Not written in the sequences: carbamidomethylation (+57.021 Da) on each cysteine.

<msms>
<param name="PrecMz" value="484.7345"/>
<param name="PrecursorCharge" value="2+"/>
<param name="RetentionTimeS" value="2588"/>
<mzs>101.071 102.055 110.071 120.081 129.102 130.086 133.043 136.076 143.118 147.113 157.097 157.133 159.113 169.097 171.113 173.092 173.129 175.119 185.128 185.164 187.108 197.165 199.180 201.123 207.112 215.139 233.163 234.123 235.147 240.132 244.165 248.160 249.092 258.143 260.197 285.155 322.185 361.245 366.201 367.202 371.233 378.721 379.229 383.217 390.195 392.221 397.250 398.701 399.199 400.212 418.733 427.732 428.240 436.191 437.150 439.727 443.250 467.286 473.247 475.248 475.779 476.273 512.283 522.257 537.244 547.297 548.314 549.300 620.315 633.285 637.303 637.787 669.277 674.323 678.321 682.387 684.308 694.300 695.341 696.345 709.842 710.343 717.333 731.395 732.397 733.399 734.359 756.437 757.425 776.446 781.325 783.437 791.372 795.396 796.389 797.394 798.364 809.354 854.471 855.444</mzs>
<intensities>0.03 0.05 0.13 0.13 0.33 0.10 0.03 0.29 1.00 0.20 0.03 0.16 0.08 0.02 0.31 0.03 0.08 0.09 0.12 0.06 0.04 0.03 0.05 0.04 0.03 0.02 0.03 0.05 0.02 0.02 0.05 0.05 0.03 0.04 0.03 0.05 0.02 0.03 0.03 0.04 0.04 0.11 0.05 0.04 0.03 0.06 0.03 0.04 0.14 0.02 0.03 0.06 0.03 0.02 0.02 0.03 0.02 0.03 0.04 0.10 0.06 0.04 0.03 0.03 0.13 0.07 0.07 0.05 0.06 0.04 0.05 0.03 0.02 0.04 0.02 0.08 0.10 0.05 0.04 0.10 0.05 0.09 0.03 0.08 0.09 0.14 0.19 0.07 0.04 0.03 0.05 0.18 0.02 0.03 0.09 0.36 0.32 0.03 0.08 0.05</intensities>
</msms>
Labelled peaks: 175.119 [y1]; 537.244 [y4]; 684.308 [y5]; 171.113 [b2]; 285.155 [b3]; 473.247 [y4-CH4SO]; 620.315 [y5-CH4SO]; 734.359 [y6-CH4SO]; 781.325 [y6-NH3]; 143.118 [a2]; 120.081 [Imm-F]
Assignment: AVNFTM[Oxidation]NR
Confidence: 0.99
Could also be: none
Modified residues: oxidation on M6 | Elemental formula: C40H65N13O13S | Precursor error: -0.1 ppm | Intensity explained: 27% | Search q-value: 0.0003 | Precursor neutral mass: 967.454 Da
Likely co-fragmented peptide: LATGIDHLK (2+, m/z 484.28): 147.113 [y1]; 185.128 [b2]; 260.197 [y2]; 512.283 [y4]; 682.387 [y6]; 783.437 [y7]; 854.471 [y8]

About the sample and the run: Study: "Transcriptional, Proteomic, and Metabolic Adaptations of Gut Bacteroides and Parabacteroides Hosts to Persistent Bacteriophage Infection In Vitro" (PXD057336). Proteolysis was carried out with trypsin. Instrument used: Orbitrap Exploris 480. Fragmentation used: HCD.